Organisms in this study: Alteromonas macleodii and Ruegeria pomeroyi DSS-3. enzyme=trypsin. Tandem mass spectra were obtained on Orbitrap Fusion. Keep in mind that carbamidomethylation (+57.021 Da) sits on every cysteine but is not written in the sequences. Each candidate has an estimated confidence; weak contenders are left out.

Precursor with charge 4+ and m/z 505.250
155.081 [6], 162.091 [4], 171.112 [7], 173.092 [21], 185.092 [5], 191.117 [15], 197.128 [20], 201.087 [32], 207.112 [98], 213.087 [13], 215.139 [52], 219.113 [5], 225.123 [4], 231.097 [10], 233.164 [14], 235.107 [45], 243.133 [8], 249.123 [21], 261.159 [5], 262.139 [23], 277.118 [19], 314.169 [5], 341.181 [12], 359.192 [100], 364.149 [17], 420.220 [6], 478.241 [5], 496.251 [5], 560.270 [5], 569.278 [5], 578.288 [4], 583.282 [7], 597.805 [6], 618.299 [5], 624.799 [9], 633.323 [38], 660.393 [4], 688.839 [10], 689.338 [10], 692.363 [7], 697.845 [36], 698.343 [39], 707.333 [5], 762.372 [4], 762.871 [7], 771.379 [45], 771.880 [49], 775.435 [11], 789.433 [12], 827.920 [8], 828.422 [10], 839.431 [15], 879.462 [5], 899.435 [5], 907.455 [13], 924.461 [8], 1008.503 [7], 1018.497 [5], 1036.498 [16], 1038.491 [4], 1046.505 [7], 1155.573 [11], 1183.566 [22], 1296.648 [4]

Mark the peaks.
- int(AE-28), 173.092
- int(PD-28), 185.092
- int(AE), 201.087
- a2, 207.112
- int(PD), 213.087
- int(EI-28), 215.139
- int(EI-18), 225.123
- int(IF-28), 233.164
- b2, 235.107
- int(EI), 243.133
- int(FE-28), 249.123
- int(IF), 261.159
- y2, 262.139
- int(FE), 277.118
- int(AEI), 314.169
- y3-18, 341.181
- y3, 359.192
- b3, 364.149
- y4-18, 478.241
- y4, 496.251
- y5, 583.282
- y10^2, 597.805
- y11^2, 633.323
- y12-18^2, 688.839
- y12-18^2 13C, 689.338
- y12^2, 697.845
- y12^2 13C, 698.343
- y13-18^2, 762.372
- y13-17^2, 762.871
- y13^2, 771.379
- y13^2 13C, 771.880
- y14^2, 827.920
- y14^2 13C, 828.422
- y8, 924.461

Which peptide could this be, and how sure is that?
YAEIFEANRPMLSHPDK
Probability correct: 99%
Alternative assignments: none close